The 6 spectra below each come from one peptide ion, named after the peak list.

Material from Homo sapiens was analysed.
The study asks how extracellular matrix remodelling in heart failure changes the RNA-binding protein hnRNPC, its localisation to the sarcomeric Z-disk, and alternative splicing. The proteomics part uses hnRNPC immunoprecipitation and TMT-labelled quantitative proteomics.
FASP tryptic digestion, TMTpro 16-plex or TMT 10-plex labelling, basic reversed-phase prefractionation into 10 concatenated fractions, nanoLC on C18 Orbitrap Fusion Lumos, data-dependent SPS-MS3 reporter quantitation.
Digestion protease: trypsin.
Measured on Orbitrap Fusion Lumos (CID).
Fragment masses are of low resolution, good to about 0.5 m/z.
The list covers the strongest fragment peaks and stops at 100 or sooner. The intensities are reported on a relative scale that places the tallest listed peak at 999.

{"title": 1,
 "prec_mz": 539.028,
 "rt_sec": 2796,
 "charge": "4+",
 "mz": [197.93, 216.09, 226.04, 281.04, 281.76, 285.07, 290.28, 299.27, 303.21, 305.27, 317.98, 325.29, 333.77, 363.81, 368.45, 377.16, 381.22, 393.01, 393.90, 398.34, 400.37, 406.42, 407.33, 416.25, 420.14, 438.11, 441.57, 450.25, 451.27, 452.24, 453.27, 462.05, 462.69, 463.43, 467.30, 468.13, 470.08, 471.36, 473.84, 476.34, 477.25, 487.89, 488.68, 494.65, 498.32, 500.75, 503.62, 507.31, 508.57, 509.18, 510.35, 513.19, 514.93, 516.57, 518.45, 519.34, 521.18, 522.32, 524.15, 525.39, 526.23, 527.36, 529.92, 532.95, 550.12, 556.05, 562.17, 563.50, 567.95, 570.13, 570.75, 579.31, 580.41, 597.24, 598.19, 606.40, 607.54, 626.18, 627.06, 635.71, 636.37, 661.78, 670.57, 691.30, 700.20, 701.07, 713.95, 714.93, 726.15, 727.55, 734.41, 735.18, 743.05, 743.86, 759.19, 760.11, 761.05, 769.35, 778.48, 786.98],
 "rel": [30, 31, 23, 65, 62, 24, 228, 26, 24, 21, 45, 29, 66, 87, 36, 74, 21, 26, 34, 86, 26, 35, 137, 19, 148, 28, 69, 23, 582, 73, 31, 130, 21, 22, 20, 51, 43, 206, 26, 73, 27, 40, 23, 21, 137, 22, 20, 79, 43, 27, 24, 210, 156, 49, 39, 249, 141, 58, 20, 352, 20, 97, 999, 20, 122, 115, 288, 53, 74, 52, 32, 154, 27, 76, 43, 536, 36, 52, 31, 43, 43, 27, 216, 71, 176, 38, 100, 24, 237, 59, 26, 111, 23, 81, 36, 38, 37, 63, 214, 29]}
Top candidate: (+304.21)-YEESQSELESSQK(+304.21) at M+1, 0.99
Assigned peaks:
y1 451.27
y1 isotope 452.24
b1 468.13
y6 2+ 498.32
b6 2+ 514.93
y2 or b7 2+ 579.31
y8 2+ 606.40
y9 2+ 670.57
b9 2+ 700.20
y10 2+ 713.95
b3 726.15
b10 2+ 743.86
y11 2+ or b11-H2O 2+ 778.48

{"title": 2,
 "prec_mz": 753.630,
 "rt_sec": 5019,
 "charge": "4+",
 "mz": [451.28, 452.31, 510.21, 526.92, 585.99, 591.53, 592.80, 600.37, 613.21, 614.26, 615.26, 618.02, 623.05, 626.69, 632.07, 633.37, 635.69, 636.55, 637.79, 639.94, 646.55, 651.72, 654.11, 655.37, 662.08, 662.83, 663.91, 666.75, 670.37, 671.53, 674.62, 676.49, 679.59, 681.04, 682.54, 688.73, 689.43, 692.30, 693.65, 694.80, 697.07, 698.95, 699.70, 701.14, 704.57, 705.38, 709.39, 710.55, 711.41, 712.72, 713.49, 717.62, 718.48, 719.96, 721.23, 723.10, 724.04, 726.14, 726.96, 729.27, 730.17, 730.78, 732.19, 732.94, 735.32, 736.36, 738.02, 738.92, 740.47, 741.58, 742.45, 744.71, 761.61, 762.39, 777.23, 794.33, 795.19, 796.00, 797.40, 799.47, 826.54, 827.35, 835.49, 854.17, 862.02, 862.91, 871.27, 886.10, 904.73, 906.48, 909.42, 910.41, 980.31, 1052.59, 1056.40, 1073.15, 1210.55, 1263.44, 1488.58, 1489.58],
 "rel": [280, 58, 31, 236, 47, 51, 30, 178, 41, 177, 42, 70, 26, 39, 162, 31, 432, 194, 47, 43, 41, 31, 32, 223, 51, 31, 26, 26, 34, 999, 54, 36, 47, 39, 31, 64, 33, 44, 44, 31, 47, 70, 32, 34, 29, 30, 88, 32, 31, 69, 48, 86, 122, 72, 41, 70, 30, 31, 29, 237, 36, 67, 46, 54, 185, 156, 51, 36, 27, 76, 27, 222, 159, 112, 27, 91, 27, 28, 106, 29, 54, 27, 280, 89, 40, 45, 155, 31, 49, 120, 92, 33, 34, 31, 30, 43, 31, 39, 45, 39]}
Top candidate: (+304.21)-EEVDQM(+15.99)FAAFPPDVTGNLDYK(+304.21) at M+1, 0.99
Assigned peaks:
y1 451.28
y1 isotope 452.31
b6 2+ 526.92
b7 2+ 600.37
y2 614.26
y2 isotope 615.26
b8 2+ 635.69
b9 2+ 671.53
y3 729.27
y3 isotope 730.17
b10 2+ 744.71
b4 777.23
y12 2+ 835.49
y13 2+ 871.27
y14 2+ 906.48
b10 1488.58
b10 isotope 1489.58

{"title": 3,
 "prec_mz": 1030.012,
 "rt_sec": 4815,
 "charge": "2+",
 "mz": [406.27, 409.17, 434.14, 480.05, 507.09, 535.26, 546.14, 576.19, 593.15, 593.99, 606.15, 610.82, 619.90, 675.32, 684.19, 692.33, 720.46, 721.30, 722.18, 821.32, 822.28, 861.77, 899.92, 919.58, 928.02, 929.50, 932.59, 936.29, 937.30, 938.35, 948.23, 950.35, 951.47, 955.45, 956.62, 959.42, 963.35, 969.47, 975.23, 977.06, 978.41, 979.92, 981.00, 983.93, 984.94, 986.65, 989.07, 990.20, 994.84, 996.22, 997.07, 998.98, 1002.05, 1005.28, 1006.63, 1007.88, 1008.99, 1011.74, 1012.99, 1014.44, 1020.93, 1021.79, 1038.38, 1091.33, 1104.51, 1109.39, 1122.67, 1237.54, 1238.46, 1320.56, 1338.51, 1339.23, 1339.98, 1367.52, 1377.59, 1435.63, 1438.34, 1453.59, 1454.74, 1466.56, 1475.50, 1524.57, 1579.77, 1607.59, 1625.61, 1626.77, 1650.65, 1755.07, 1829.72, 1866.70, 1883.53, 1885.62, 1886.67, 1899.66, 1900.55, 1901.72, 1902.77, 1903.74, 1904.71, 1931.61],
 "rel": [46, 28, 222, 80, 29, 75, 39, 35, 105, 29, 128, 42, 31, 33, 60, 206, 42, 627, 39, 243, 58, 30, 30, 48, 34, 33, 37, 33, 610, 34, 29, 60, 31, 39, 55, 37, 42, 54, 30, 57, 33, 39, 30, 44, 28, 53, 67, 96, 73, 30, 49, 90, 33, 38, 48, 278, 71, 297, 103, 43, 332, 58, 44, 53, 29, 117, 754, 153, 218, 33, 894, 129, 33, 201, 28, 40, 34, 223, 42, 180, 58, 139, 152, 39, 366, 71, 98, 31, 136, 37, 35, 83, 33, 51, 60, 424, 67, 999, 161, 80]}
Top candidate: (+304.21)-ETADTDTAEQ(+0.98)VIASFR, 0.99
Assigned peaks:
a1 406.27
y3 409.17
b1 434.14
y4 480.05
b2 535.26
y5-NH3 576.19
y5 593.15
y5 isotope 593.99
b3 606.15
y6-NH3 675.32
y6 692.33
b4 721.30
b4 isotope 722.18
y7 821.32
b5 822.28
b6 937.30
b6 isotope 938.35
y8 950.35
y8 isotope 951.47
prec-H2O 2+ 1020.93
b7 1038.38
b8-H2O 1091.33
y10-H2O 1104.51
b8 1109.39
y10 1122.67
y11 1237.54
b9 1238.46
y12-H2O 1320.56
y12 1338.51
b10 1367.52
y13-H2O 1435.63
y13 1453.59
y13 isotope 1454.74
b11 1466.56
y14 1524.57
b12 1579.77
y15-H2O 1607.59
y15 1625.61
y15 isotope 1626.77
b13 1650.65
b15-H2O 1866.70

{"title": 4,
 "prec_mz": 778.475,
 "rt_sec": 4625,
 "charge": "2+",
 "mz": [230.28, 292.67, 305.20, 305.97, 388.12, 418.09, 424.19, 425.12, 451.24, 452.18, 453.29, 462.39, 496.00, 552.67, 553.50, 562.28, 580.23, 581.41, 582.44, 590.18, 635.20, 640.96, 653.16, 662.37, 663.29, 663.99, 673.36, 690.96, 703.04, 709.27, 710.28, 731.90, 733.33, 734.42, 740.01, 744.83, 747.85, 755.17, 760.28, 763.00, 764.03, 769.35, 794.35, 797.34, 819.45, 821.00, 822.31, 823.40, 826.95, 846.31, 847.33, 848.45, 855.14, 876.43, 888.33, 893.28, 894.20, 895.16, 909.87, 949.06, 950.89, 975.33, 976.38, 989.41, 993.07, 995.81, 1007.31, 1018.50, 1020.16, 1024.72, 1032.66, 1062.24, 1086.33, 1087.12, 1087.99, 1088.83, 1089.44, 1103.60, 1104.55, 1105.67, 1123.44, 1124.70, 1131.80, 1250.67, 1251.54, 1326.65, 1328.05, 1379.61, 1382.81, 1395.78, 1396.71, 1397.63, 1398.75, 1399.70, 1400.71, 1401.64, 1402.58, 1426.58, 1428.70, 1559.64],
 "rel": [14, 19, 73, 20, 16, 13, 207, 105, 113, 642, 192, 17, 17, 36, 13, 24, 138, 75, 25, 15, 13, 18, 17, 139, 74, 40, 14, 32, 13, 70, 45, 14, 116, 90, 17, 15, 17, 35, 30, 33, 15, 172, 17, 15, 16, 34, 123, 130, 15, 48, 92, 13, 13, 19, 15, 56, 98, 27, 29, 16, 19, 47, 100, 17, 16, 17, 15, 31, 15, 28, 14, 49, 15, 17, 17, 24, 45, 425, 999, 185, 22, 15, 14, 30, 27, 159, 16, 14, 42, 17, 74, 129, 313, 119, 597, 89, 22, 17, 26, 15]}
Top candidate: (+304.21)-FPLALEEK(+304.21) at M+1, 0.99
Assigned peaks:
a1 424.19
y1 451.24
b1 452.18
b1 isotope 453.29
y2-H2O 562.28
y2 580.23
b3 662.37
b3 isotope 663.29
y3 709.27
b4 733.33
y4 822.31
y7 1103.60
b7 1104.55
b7 isotope 1105.67

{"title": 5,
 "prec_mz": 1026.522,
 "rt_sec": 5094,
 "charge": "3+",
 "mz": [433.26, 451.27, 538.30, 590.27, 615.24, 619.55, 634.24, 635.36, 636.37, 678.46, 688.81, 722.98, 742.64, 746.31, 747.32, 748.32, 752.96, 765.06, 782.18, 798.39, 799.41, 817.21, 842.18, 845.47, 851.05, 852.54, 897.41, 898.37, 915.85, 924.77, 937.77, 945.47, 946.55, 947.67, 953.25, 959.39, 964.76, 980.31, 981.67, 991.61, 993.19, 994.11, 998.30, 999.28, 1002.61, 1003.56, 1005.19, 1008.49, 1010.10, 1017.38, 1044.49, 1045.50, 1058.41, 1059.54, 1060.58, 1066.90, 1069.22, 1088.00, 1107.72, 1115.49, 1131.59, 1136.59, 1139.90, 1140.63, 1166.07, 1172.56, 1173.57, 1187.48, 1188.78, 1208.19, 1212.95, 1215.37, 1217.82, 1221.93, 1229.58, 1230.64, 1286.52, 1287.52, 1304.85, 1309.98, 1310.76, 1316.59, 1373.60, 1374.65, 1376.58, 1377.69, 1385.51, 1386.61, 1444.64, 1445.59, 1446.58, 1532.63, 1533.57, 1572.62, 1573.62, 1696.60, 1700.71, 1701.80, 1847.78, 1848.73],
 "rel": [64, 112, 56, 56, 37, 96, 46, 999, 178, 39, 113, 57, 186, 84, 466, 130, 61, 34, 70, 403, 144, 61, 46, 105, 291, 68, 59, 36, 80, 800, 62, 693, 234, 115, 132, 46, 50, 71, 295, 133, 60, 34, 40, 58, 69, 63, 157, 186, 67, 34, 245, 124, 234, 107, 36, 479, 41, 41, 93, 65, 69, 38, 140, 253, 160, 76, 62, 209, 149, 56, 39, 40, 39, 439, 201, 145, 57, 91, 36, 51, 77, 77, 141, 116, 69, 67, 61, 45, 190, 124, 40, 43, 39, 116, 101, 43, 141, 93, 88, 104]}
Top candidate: (+304.21)-QWQPDVEWAQQFGGAVM(+15.99)YPSK(+304.21) at M+1, 0.99
Assigned peaks:
y1 451.27
y2 538.30
y9 2+ 615.24
y3 635.36
y3 isotope 636.37
y10 2+ 688.81
b3 747.32
b3 isotope 748.32
y11 2+ 752.96
y4 798.39
y4 isotope 799.41
b11 2+ 851.05
y13 2+ 852.54
b12-H2O 2+ or b12-NH3 2+ 915.85
b12 2+ 924.77
y5 945.47
y5 isotope 946.55
b13 2+ 953.25
b5 959.39
b14 2+ 981.67
y15 2+ 1010.10
y6 1044.49
y6 isotope 1045.50
b6 1058.41
b16 2+ 1066.90
y7 1115.49
b17 2+ 1139.90
y18 2+ 1166.07
y8 1172.56
y8 isotope 1173.57
b7 1187.48
b18 2+ 1221.93
y9 1229.58
y9 isotope 1230.64
b8 1373.60
b8 isotope 1374.65
y10 1376.58
y10 isotope 1377.69
b9 1444.64
b9 isotope 1445.59
b10 1572.62
b10 isotope 1573.62
b11 1700.71
b11 isotope 1701.80
b12 1847.78
b12 isotope 1848.73

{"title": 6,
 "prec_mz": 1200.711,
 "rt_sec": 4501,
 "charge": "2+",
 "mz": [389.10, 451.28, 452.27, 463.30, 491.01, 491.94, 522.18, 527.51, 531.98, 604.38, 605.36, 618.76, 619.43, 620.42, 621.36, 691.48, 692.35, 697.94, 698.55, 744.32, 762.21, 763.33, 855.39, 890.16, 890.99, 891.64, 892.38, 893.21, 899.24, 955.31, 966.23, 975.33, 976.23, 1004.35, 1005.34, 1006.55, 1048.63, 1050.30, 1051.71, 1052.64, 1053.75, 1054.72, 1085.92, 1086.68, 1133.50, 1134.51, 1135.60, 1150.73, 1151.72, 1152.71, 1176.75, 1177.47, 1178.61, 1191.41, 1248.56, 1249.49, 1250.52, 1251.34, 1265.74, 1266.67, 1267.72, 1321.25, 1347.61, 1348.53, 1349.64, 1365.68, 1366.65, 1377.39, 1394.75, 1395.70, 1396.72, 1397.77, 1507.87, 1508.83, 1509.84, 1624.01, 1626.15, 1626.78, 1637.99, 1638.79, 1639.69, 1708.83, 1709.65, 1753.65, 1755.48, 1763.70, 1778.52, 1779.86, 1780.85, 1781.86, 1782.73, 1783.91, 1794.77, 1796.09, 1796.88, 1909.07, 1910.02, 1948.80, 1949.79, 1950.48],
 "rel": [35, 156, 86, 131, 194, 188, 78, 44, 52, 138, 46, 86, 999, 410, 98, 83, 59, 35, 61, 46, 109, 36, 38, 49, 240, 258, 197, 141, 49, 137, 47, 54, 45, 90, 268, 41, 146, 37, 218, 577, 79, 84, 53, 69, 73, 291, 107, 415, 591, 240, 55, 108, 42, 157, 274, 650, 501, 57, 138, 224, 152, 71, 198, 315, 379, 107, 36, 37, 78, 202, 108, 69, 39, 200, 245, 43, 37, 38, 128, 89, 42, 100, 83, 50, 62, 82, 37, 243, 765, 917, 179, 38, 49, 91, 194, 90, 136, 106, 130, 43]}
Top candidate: (+304.21)-WLSAEIEDVK(+304.21)PAK(+304.21) at M+2, 0.99
Assigned peaks:
y1 451.28
a1 463.30
b1 491.01
y2 522.18
b2 604.38
b2 isotope 605.36
y3 619.43
y3 isotope 620.42
b3 691.48
y7 2+ 697.94
b4-H2O 744.32
b4 762.21
b4 isotope 763.33
b5 891.64
b6 1004.35
y4 1051.71
b7 1133.50
y5 1150.73
b8 1248.56
y6 1265.74
b9 1347.61
y7 1394.75
y8 1507.87
b10 1779.86